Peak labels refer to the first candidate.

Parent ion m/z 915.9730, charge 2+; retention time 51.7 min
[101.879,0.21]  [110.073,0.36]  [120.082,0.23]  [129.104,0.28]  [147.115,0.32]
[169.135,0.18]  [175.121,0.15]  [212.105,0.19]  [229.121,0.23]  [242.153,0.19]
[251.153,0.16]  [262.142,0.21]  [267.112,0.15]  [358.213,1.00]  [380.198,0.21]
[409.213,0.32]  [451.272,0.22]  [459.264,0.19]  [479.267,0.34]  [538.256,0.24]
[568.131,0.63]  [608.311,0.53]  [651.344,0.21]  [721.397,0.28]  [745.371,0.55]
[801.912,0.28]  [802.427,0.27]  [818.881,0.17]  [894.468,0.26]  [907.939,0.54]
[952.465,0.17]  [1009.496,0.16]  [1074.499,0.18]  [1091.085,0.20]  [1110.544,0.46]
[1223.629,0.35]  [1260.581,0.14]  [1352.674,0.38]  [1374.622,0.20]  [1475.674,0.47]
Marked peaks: 147.115 -> y1; 262.142 -> y2; 409.213 -> y3; 538.256 -> y4; 651.344 -> y5; 894.468 -> y8; 1009.496 -> y9; 1110.544 -> y10; 1223.629 -> y11; 1352.674 -> y12; 745.371 -> y13²⁺; 801.912 -> y14²⁺; 229.121 -> b2; 479.267 -> b4; 608.311 -> b5; 721.397 -> b6; 129.104 -> y1-H2O; 451.272 -> a4; 251.153 -> internal LH; 267.112 -> internal HE; 380.198 -> internal ELH; 110.073 -> imm(H); 120.082 -> imm(F)
Best match: VELHEITDGSVLEFDK, probability 99%
Modifications: none
Formula: C81H127N19O29
Monoisotopic mass: 1829.9047 Da
Error: +14.6 ppm
Backbone bonds with an ion: 12 of 15
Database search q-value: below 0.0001
Observed mass: 1829.931 Da
Order not shown by the fragments: V1-E2, G9-V11

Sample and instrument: The enzyme used for digestion was trypsin. Tandem mass spectra were obtained on Q Exactive HF-X by means of HCD fragmentation.